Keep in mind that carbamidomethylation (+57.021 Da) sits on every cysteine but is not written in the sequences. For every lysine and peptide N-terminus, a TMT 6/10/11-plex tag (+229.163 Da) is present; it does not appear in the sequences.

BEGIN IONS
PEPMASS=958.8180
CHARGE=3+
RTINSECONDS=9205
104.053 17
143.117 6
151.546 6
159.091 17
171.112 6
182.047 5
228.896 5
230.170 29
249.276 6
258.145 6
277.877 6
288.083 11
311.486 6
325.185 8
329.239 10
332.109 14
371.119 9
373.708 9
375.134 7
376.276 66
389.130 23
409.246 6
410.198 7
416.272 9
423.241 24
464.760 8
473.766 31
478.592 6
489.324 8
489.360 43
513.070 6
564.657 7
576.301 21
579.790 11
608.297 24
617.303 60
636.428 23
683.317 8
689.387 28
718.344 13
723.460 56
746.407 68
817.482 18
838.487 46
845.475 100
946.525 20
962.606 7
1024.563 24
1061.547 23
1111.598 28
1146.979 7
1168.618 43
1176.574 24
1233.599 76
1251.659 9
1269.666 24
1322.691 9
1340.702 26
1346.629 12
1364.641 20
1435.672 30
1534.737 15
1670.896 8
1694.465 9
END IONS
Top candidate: VSCLGVTDDGMAVATGSWDSFLK [very high, 99%]
Modifications: only the fixed ones; Molecular formula: C120[13C]8H202N28[15N]2O40S2; Theoretical neutral mass: 2873.4345 Da; Error: -0.8 ppm; Matched intensity: 76%; Bonds covered: 22 of 22; Observed mass: 2873.432 Da; Order not shown by the fragments: none
Peaks accounted for:
104.053,imm. M
143.117,internal LG-CO
159.091,imm. W
171.112,internal LG
230.170,whole tag
258.145,internal GVT
288.083,internal DDG
329.239,b1
332.109,internal TDD
375.134,internal DGMA
376.276,y1
389.130,internal TDDG
416.272,b2
489.360,y2
576.301,b3
636.428,y3
689.387,b4
723.460,y4
746.407,b5
817.482,a6
838.487,y5
845.475,b6
946.525,b7
1024.563,y6
1061.547,b8
1111.598,y7
1168.618,y8
1176.574,b9
1233.599,b10
1251.659,y9-H2O
1269.666,y9
1322.691,y10-H2O
1340.702,y10
1346.629,b11-H2O
1364.641,b11
1435.672,b12
1534.737,b13

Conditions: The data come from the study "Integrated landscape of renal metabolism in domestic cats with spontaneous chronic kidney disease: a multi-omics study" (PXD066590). Derived from Felis catus. The proteins had been digested by trypsin. The experiment used Orbitrap Fusion Lumos as its mass spectrometer.